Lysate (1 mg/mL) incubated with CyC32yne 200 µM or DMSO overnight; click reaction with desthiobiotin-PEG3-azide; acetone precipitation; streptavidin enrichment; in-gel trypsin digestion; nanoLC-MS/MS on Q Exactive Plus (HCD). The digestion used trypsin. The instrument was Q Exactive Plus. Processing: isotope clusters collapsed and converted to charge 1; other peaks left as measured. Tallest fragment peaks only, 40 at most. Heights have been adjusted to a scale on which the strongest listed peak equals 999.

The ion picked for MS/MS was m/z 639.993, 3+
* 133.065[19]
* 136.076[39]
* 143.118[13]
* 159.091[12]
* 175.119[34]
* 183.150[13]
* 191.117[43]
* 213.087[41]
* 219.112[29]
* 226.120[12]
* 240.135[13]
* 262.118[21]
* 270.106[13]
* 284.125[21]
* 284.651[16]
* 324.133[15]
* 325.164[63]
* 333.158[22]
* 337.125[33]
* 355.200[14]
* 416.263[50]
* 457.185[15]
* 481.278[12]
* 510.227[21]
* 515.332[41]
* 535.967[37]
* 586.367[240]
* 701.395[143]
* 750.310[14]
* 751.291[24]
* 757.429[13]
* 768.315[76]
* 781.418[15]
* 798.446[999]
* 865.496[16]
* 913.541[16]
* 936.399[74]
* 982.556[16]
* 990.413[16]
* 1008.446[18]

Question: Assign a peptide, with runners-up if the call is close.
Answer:
1. AFNFC(cam)AGPAALPDAVLQR (0.99)

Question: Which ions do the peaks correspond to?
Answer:
y1	175.119
a2	191.117
internal PD	213.087
b2	219.112
internal AGP	226.120
internal PAA	240.135
internal FN	262.118
internal PDA	284.125
b3	333.158
y3	416.263
y4	515.332
y5	586.367
y6	701.395
b7-H2O	750.310
b7-NH3	751.291
b7	768.315
y7-NH3	781.418
y7	798.446
b9	936.399
y9	982.556
b10-NH3	990.413

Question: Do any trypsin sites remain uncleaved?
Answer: None present.

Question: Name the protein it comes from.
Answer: Phosphoserine aminotransferase (serC, Q9HZ66), residues 5 to 22.

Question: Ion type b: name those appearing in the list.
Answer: b2, b3, b7 and b9.